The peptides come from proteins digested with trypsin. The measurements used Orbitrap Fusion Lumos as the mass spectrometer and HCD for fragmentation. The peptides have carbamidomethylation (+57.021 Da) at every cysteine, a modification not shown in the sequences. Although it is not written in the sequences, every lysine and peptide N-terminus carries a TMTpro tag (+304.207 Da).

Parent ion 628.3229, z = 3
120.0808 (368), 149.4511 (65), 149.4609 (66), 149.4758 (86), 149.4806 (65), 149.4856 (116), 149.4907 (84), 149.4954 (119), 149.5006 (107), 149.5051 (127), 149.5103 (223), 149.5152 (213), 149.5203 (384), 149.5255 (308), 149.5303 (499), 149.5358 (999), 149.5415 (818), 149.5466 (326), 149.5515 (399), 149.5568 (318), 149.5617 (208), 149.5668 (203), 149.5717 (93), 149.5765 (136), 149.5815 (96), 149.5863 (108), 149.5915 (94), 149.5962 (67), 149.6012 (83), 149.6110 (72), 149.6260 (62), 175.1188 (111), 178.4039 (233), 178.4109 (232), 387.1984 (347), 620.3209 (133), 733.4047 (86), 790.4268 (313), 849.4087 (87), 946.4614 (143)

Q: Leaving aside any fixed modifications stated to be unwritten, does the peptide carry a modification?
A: No, nothing to report.

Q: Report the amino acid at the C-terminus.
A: The residue is arginine (R).

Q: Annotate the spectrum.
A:
| m/z | ion |
|---|---|
| 120.0808 | immonium F |
| 387.1984 | y3 |
| 790.4268 | b5 |
| 946.4614 | y8 |
| 620.3209 | b3 |
| 175.1188 | y1 |
| 849.4087 | y7 |
| 733.4047 | b4 |

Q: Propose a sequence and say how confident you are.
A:
- EEGLGFPSFLDPDR (confident)

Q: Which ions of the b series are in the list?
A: b3, b4 and b5.

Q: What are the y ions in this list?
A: y1, y3, y7 and y8.

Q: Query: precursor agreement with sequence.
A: The calculated m/z equals 628.3217; accordingly, the error equals +1.9 ppm.